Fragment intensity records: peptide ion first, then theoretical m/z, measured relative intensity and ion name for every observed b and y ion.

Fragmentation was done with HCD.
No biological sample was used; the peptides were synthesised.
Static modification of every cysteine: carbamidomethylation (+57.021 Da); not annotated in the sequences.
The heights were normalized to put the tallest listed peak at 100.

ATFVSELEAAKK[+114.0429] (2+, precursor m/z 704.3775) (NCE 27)
[
• 1235.663[7] "y10"
• 1147.599[2] "b11"
• 1088.595[27] "y9"
• 1019.504[6] "b10"
• 989.526[100] "y8"
• 948.467[4] "b9"
• 902.494[22] "y7"
• 877.430[3] "b8"
• 773.452[31] "y6"
• 748.388[5] "b7"
• 668.859[2] "y11^2"
• 660.367[36] "y5"
• 635.304[5] "b6"
• 618.335[13] "y10^2"
• 544.801[3] "y9^2"
• 531.325[25] "y4"
• 506.261[4] "b5"
• 495.267[2] "y8^2"
• 460.288[14] "y3"
• 419.229[16] "b4"
• 389.251[15] "y2"
• 320.160[19] "b3"
• 261.156[13] "y1"
• 173.092[5] "b2"
]

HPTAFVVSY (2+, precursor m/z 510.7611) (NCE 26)
[
• 839.441[25] "b8"
• 752.409[80] "b7"
• 653.341[65] "b6"
• 554.272[13] "b5"
• 420.224[8] "b8^2"
• 407.204[2] "b4"
• 376.708[6] "b7^2"
• 368.182[5] "y3"
• 327.174[4] "b6^2"
• 269.113[100] "y2"
• 235.119[14] "b2"
• 182.081[54] "y1"
]

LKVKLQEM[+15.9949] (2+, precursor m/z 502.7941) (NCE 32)
[
• 891.497[22] "y7"
• 839.535[10] "b7"
• 763.402[100] "y6"
• 710.492[7] "b6"
• 664.333[35] "y5"
• 582.434[5] "b5"
• 536.238[15] "y4"
• 446.252[61] "y7^2"
• 423.154[10] "y3"
• 420.271[4] "b7^2"
• 355.750[1] "b6^2"
• 341.255[16] "b3"
• 295.096[17] "y2"
• 242.186[25] "b2"
• 166.053[76] "y1"
]